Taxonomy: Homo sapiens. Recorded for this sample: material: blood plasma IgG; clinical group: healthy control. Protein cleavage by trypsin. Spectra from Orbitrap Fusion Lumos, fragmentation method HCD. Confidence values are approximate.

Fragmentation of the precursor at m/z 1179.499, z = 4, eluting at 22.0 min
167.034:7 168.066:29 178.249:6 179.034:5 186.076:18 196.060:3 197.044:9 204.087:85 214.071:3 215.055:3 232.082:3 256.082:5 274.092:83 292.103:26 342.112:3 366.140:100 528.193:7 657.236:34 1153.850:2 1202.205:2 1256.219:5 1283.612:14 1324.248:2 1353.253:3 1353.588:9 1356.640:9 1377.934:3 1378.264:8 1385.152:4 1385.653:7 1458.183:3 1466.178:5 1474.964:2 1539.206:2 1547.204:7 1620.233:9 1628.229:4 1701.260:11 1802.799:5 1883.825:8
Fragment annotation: no assignments
Proposed sequence: no confident match
Neutral mass: 4713.967 Da